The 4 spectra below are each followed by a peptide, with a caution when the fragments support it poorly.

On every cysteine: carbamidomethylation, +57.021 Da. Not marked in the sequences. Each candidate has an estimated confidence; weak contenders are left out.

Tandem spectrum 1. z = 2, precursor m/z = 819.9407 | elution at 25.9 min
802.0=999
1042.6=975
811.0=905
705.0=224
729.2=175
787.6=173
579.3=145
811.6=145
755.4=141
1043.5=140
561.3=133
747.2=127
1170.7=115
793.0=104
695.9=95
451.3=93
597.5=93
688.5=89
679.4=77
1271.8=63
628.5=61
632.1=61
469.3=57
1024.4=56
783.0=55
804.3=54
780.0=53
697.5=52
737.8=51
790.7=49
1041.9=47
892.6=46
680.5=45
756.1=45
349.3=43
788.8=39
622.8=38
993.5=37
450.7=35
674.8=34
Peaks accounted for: 628.5 y6, 1042.6 y10, 1170.7 y11, 1271.8 y12, 705.0 y13^2, 755.4 y14^2, 469.3 b4, 597.5 b5, 697.5 b13^2, 695.9 y13-18^2, 451.3 b4-18, 579.3 b5-18, 892.6 b8-18, 993.5 b9-18, 811.0 p-18^2, 1043.5 y10+i
Best candidate: ETHTKPSETPATIVK (0.99)
Mods: none | Protein match: Nucleoporin NUP1 (NUP1, P20676)

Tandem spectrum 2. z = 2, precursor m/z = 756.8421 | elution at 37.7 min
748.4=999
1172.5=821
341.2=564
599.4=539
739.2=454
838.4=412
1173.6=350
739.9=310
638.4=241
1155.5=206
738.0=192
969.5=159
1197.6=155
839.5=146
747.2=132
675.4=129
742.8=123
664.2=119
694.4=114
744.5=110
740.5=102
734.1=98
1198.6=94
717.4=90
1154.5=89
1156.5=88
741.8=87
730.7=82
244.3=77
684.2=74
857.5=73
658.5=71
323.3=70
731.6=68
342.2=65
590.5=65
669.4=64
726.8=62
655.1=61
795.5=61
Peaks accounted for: 244.3 y2, 341.2 y3, 638.4 y5, 838.4 y7, 969.5 y8, 1197.6 y10, 599.4 y10^2, 664.2 y11^2, 675.4 b5, 1172.5 b9, 323.3 y3-18, 590.5 y10-18^2, 658.5 b5-17, 857.5 b7-18, 1154.5 b9-18, 1155.5 b9-17, 839.5 y7+i, 1156.5 b9-17+i, 1173.6 b9+i, 1198.6 y10+i
Best candidate: WENNMSICHPPK (0.99)
Mods: only the fixed ones | Protein match: DNA topoisomerase 2 (TOP2, P06786)

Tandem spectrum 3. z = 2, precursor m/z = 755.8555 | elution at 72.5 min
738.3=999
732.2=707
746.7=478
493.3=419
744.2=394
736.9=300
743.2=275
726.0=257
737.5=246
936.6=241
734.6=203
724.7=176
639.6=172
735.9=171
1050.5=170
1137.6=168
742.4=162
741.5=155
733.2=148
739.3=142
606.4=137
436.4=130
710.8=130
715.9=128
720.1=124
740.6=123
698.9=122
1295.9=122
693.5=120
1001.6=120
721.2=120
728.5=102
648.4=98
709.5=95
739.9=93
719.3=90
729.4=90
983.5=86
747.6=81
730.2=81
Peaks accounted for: 436.4 y4, 493.3 y5, 606.4 y6, 693.5 y7, 936.6 y9, 1050.5 y10, 1137.6 y11, 648.4 y13^2, 698.9 y14^2, 746.7 p-18^2
Best candidate: NTGTSNWGSIGGGFR (0.99)
Mods: none | Protein match: ATP-dependent RNA helicase DBP1 (DBP1, P24784)

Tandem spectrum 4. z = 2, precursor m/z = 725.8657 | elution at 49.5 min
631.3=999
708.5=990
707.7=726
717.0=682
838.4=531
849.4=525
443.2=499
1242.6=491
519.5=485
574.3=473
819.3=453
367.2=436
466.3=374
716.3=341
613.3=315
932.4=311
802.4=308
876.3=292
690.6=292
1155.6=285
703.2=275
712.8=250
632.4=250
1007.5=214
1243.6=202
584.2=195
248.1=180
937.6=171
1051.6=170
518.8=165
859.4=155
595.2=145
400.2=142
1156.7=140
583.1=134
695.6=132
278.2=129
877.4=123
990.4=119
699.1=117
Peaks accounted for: no ion series assigned
Best candidate: unknown

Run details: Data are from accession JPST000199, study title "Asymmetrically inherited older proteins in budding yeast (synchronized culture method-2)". Source species: Saccharomyces cerevisiae. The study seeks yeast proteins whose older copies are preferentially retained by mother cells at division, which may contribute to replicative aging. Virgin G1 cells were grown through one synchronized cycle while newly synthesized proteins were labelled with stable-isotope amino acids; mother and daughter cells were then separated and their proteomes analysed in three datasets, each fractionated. Proteolytic enzyme: trypsin. Mass spectrometer used: LTQ Orbitrap. Low-resolution MS/MS; allow 0.5 m/z on fragment masses.